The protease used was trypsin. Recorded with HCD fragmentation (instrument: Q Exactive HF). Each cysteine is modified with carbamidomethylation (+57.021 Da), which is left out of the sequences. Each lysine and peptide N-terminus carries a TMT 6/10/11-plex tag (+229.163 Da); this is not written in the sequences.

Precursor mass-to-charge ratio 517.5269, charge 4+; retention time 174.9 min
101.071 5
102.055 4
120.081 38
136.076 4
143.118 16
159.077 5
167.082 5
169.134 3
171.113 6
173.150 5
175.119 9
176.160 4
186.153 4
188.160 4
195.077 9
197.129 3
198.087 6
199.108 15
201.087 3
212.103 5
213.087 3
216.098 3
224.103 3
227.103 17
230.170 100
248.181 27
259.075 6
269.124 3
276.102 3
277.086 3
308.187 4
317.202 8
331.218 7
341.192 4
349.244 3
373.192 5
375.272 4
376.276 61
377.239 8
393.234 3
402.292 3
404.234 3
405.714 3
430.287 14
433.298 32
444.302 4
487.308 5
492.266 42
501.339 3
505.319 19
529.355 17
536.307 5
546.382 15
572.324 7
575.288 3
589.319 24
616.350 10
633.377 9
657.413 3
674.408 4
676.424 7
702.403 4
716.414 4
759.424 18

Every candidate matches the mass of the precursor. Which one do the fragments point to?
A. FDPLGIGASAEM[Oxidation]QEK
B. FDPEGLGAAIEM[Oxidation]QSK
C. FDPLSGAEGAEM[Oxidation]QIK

A, namely FDPLGIGASAEM[Oxidation]QEK.

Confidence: high
Fragment annotation: 101.071 is imm Q; 102.055 is imm E; 120.081 is imm F; 198.087 is internal GAS-H2O; 216.098 is internal GAS; 230.170 is whole tag; 308.187 is y_3-H2O²⁺; 349.244 is a_1; 376.276 is y_1; 377.239 is b_1; 487.308 is y_2-H2O; 492.266 is b_2; 505.319 is y_2; 589.319 is b_3; 616.350 is y_3-NH3; 633.377 is y_3; 674.408 is a_4; 702.403 is b_4; 716.414 is y_4-CH4SO; 759.424 is b_5